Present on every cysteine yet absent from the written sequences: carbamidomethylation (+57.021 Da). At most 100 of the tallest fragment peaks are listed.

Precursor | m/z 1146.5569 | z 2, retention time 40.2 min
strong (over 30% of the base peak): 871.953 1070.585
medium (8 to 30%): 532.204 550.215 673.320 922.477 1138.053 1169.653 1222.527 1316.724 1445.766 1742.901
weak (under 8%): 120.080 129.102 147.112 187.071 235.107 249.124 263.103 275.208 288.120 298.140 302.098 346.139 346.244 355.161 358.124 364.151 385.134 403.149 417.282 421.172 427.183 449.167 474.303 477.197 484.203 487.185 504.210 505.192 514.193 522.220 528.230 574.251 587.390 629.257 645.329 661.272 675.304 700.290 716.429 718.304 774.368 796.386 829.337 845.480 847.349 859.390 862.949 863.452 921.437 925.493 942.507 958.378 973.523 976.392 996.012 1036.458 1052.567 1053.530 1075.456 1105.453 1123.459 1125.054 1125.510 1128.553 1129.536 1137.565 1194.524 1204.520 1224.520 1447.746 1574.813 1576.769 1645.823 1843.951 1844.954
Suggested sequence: GEDFTPAEEFVPQEELGAAKK
Assignment confidence: 99%
Formula: C102H154N24O36 | Mass error: +1.5 ppm | Measured neutral mass: 2291.099 Da | Residues the ladder does not order: G1-E2, P6-A7
Ion assignments: y10 (1070.585); y16^2+ (871.953); y16 (1742.901); b5 (550.215); b11 (1222.527); parent-NH3^2+ (1138.053); y11 (1169.653); int PAEEFV (673.320); y17^2+ (922.477); y12 (1316.724); y13 (1445.766); b5-H2O (532.204); b3 (302.098); a5 (522.220); int PAEEF (574.251); b11-H2O (1204.520); b10 (1123.459); int PAEE (427.183); y5 (474.303); y18^2+ (996.012); y19^2+ (1053.530); a4 (421.172); b8 (847.349); int PAE (298.140); y14 (1574.813); b9 (976.392); y6 (587.390); y3 (346.244); y7 (716.429); b4 (449.167); int DFT (364.151); b8-H2O (829.337); y2 (275.208); b7 (718.304); y16-H2O^2+ isotope (863.452); y8 (845.480); b9-H2O (958.378); b10-H2O (1105.453); b7-H2O (700.290); y10-H2O (1052.567); y1-H2O (129.102); int FT (249.124); y16-H2O^2+ (862.949); y4 (417.282); int DF (263.103); y17 isotope (1844.954); y9 (973.523); int DFT-H2O (346.139); int AEEF (477.197); int DF-CO (235.107); b2 (187.071); int PQEE (484.203); F immonium (120.080); y17 (1843.951); y1 (147.112); b6-H2O (629.257); int PQE (355.161)

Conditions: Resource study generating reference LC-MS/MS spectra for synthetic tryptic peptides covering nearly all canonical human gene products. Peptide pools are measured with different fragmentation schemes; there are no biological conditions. Conditions of this sample: run type: standard. Fragmented using HCD. Source: synthetic peptides.